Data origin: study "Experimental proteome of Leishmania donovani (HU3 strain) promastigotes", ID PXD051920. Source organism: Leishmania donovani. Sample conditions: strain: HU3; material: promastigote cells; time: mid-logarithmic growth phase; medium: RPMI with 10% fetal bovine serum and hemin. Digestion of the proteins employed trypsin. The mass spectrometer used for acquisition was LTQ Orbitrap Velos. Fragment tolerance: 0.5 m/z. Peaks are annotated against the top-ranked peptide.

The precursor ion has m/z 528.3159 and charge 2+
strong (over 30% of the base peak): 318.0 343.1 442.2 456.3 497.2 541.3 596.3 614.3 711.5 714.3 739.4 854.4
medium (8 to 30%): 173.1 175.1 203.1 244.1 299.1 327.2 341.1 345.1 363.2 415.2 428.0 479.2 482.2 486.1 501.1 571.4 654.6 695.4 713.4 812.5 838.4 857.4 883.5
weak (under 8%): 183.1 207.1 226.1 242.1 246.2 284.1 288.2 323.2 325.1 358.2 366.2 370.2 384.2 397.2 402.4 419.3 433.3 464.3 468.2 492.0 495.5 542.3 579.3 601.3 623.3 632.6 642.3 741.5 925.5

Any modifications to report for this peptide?
No, none.

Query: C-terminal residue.
R, that is, arginine.

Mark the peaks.
541.3 = y5+ | 442.2 = y4+ | 343.1 = y3+ | 497.2 = b6-H2O+ | 711.5 = y7+ | 596.3 = b7-H2O+ | 614.3 = b7+ | 812.5 = y8+ | 713.4 = b8+ | 175.1 = y1+ | 173.1 = b2+ | 695.4 = b8-H2O+ | 883.5 = y9+ | 244.1 = b3+ | 327.2 = b4-H2O+ | 345.1 = b4+ | 384.2 = b5-H2O+ | 542.3 = y5+ 13C | 246.2 = y2+ | 325.1 = y3-H2O+ | 226.1 = b3-H2O+

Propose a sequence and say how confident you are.
TAATGLVVPAR
Certainty: confident
Alternatives: none found

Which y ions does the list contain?
y1, y2, y3, y4, y5, y7, y8 and y9.